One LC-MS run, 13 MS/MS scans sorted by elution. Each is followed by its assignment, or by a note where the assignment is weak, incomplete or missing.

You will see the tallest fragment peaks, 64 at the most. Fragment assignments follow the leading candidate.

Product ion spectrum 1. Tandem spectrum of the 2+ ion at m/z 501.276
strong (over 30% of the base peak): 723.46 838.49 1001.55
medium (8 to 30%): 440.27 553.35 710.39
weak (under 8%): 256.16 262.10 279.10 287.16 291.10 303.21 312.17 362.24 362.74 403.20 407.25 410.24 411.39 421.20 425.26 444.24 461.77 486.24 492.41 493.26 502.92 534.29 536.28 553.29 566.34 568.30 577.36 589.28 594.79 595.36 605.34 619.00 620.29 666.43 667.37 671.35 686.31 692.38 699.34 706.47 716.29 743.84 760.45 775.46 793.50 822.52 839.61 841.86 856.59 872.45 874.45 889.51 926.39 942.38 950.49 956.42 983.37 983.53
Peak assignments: no ion series assigned
Peptide: no confident match

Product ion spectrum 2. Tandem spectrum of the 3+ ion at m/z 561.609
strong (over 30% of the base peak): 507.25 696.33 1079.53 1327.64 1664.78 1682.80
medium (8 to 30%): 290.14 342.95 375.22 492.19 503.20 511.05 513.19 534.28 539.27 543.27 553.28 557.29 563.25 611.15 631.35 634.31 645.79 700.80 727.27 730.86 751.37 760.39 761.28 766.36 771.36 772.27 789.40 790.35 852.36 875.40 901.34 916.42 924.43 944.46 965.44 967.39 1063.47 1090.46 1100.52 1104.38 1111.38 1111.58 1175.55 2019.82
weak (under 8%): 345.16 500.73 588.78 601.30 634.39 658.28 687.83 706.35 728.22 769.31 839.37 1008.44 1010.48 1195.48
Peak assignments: no ion series assigned
Peptide: no reliable match

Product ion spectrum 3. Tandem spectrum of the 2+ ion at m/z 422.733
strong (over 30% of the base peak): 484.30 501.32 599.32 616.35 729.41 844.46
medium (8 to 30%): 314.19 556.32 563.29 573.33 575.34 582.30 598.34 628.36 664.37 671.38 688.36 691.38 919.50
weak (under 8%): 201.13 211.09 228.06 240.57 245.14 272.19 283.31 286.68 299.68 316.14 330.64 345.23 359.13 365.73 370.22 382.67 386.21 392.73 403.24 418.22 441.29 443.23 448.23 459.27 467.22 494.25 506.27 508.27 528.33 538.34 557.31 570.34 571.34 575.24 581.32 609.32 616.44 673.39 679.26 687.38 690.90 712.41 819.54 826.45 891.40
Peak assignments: no ion series assigned
Peptide: unassigned

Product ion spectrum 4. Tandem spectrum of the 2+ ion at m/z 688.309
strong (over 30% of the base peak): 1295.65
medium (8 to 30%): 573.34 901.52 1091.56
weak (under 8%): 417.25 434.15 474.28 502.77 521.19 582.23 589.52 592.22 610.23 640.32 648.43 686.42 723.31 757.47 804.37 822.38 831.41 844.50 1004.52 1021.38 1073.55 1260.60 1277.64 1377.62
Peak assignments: no ion series assigned
Peptide: no peptide assigned

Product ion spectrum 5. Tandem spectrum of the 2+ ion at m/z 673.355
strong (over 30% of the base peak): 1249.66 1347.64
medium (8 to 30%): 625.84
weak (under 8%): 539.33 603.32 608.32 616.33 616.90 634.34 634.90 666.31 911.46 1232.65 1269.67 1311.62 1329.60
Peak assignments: no ion series assigned
Peptide: not identified

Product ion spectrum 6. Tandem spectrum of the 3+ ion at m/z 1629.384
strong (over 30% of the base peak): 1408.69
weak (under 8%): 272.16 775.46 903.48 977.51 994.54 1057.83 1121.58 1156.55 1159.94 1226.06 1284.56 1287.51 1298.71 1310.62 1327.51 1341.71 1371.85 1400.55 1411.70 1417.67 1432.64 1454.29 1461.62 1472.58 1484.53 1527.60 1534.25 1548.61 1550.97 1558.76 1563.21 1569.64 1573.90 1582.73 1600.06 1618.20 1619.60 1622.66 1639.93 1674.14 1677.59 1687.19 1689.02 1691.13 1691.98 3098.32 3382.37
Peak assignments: no ion series assigned
Peptide: no confident match

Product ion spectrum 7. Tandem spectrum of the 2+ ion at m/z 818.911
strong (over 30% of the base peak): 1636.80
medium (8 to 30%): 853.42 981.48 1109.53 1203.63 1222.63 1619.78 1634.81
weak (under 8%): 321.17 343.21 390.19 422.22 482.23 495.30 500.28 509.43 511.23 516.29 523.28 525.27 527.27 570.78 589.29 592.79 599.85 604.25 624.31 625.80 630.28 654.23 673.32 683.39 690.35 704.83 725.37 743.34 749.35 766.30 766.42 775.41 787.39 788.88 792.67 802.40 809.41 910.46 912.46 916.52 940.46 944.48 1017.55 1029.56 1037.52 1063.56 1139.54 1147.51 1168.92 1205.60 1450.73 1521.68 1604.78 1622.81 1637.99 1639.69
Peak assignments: no ion series assigned
Peptide: none found

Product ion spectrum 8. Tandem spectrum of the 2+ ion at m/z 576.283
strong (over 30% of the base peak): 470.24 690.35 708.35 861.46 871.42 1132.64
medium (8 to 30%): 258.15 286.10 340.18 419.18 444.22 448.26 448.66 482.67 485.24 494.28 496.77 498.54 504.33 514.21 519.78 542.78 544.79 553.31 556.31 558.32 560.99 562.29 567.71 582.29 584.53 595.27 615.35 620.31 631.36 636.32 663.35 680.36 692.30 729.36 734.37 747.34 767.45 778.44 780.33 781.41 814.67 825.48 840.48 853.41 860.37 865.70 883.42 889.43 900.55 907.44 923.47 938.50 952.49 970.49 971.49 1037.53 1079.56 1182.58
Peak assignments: no ion series assigned
Peptide: no peptide assigned

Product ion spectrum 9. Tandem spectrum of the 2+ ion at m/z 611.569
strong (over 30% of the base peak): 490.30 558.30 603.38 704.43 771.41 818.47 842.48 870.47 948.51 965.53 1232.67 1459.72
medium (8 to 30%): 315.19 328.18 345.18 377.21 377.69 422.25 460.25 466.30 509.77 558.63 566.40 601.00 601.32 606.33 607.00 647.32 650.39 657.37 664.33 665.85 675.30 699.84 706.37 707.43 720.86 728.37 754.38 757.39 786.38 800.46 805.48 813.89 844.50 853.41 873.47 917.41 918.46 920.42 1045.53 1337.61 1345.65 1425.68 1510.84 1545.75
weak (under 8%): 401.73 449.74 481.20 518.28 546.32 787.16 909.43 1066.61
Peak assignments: no ion series assigned
Peptide: none found

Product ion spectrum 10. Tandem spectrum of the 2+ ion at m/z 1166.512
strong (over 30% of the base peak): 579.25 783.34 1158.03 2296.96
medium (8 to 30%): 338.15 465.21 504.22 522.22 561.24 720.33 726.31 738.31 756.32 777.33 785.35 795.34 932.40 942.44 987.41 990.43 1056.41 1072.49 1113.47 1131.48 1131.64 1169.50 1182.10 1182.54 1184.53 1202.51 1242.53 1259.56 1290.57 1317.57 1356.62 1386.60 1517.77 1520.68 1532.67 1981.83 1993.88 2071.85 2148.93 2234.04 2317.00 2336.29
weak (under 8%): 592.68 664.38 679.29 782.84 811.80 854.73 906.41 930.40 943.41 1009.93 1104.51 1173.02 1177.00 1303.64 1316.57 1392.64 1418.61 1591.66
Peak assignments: no ion series assigned
Peptide: no peptide assigned

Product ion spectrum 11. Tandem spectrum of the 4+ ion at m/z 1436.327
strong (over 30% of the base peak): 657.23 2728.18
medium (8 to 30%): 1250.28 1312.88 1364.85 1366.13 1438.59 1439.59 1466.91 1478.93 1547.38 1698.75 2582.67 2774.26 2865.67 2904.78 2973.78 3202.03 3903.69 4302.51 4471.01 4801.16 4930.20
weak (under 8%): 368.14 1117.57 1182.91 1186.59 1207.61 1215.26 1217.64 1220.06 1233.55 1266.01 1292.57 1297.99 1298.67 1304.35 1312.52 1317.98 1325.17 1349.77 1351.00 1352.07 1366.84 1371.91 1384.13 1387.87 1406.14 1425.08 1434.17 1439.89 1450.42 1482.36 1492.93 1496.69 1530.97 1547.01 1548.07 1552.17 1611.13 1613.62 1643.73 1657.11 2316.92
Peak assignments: no ion series assigned
Peptide: no peptide assigned

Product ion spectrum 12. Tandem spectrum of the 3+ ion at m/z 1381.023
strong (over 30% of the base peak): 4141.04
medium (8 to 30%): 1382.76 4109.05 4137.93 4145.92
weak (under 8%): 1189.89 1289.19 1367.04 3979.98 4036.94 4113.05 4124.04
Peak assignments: no ion series assigned
Peptide: no peptide assigned

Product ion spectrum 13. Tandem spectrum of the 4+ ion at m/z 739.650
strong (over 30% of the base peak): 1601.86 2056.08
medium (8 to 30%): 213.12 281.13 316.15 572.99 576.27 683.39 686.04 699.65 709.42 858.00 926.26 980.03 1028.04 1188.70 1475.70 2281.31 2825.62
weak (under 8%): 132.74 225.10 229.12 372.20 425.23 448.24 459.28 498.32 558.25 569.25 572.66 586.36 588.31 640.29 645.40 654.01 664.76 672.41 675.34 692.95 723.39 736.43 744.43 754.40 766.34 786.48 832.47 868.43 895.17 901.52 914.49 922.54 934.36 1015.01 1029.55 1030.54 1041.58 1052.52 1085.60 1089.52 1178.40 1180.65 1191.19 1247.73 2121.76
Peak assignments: y4 = 448.24, y10 = 1188.70, y14 = 1601.86, y18 2+ = 1028.04, y19 3+ +L = 723.39, y20 +L = 2281.31, b2 +DL = 229.12, b3 +S = 316.15, b5 +M[+15.9949]I = 576.27, b6 +V = 675.34, b8 +LL = 901.52, b5-H2O = 558.25
Peptide: DLSM[+15.9949]IVLLPNEIDGLQKLEEKLTAEK
ID confidence: 0.90

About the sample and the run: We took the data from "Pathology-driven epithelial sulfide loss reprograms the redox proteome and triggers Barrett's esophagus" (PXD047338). Species sampled: Homo sapiens. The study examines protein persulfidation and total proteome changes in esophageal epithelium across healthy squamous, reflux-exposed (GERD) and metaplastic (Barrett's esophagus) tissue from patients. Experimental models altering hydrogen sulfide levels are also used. Conditions of this sample: material: esophageal biopsy. Proteolytic enzyme: trypsin. The measurements were made on timsTOF Pro 2.